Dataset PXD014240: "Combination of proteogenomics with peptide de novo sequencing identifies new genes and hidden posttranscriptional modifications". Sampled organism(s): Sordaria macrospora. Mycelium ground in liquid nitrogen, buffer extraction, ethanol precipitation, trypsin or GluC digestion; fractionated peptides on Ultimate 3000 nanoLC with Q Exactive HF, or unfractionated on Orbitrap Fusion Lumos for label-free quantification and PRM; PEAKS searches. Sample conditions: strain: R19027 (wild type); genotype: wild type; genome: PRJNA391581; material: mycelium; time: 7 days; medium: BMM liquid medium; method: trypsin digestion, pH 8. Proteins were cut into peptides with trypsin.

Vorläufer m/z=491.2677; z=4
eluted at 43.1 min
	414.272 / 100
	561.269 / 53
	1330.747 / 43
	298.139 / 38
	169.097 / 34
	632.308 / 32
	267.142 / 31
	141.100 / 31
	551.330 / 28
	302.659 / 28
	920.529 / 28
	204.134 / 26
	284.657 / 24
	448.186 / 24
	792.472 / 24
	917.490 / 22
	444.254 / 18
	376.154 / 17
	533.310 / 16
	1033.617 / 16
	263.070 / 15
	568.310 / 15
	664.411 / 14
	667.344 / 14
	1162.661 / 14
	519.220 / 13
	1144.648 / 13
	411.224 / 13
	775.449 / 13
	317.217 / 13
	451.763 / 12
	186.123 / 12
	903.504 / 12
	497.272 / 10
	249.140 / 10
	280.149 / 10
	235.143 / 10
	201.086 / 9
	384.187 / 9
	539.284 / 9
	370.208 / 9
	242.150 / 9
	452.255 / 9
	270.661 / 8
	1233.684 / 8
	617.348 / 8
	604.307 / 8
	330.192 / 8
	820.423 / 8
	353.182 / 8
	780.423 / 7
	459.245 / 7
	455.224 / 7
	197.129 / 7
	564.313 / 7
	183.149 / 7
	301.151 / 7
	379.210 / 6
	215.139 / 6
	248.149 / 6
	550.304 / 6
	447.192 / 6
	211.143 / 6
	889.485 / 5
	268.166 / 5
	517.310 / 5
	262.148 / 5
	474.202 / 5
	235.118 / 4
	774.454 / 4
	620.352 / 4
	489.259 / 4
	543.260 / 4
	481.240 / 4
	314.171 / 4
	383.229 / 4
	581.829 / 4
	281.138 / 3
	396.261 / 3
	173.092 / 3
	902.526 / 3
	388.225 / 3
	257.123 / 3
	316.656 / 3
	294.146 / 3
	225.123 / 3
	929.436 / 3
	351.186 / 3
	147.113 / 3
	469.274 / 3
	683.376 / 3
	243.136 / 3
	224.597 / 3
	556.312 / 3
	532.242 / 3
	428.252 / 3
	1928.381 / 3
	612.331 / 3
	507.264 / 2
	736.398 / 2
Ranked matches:
* GKDM(ox)LAPAELQQIHPLGK (prob. 0.99)
Modified residues: oxidation on M4; Monoisotopic mass: 1961.0404 Da; Mass error: +0.6 ppm; Explained intensity: 70%; Backbone bonds with an ion: 16 of 17; Protein match: Glutathione S-transferase (SMACR_02072, A0A8S8ZVH0); Location: 42-59; Protein's organism: Sordaria macrospora; Observed mass: 1961.042 Da; Stretches of unproven order: G1-K2
Annotation:
y1: 147.113
b2-NH3: 169.097
int AE-CO: 173.092
int PL-CO: 183.149
b2: 186.123
int AE: 201.086
y2: 204.134
int PL: 211.143
int EL-CO: 215.139
b4^2: 224.597
int EL-H2O: 225.123
int HP: 235.118
int LQ: 242.150
int EL: 243.136
int QQ: 257.123
int DM(ox): 263.070
int PLG: 268.166
b5^2: 281.138
int PAE: 298.139
b3: 301.151
int AEL: 314.171
b6^2: 316.656
y3: 317.217
int LQQ: 370.208
int DM(ox)L: 376.154
int QIH: 379.210
b4-CH4SO: 384.187
y10^3: 388.225
y4-H2O: 396.261
int PAEL: 411.224
y4: 414.272
y12^3: 444.254
int DM(ox)LA: 447.192
b4: 448.186
y8-NH3^2: 452.255
b5-CH4SO: 497.272
int QQIH: 507.264
y9^2: 517.310
int PAELQ: 539.284
b5-H2O: 543.260
y5: 551.330
b5: 561.269
b6-CH4SO: 568.310
y10^2: 581.829
a6: 604.307
y11^2: 617.348
b6: 632.308
y6: 664.411
int PAELQQ: 667.344
b8-CH4SO: 736.398
y7-NH3: 775.449
y7: 792.472
y8-NH3: 903.504
y8: 920.529
b9: 929.436
y9: 1033.617
y10-H2O: 1144.648
y10: 1162.661
y11: 1233.684
y12: 1330.747